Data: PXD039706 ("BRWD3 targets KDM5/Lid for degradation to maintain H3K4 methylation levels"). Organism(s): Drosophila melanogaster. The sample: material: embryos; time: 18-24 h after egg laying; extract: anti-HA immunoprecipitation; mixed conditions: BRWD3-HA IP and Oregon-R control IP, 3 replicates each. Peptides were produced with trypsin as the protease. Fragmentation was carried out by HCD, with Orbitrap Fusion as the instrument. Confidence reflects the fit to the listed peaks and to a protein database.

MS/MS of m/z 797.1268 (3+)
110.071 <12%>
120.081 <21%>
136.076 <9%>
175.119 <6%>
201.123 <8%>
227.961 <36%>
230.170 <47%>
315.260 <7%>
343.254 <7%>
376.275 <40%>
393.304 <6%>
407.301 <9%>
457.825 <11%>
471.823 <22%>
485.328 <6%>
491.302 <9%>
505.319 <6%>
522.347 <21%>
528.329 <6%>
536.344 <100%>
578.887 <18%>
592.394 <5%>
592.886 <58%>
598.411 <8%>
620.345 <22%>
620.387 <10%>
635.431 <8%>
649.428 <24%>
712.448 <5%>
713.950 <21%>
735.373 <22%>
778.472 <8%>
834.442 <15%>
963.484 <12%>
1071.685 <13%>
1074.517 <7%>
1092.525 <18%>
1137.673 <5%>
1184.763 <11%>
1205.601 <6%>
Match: (tmt)-K(tmt)ILEELIEEVDEDK(tmt)
Estimated confidence: near certain
Mass error: -0.9 ppm
Cleavages seen: 11 of 13
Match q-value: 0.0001
Measured neutral mass: 2388.359 Da
Order not shown by the fragments: K1-L3
Peaks accounted for:
- tag ion, 230.17
- y1+, 376.28
- b3++, 407.30
- b4++, 471.82
- y2+, 491.30
- b5++, 536.34
- b6++, 592.89
- y3+, 620.35
- b7++, 649.43
- b8++, 713.95
- y4+, 735.37
- b9++, 778.47
- y5+, 834.44
- y6+, 963.48
- b5+, 1071.69
- y7-H2O+, 1074.52
- y7+, 1092.53
- b6+, 1184.76
- y8+, 1205.60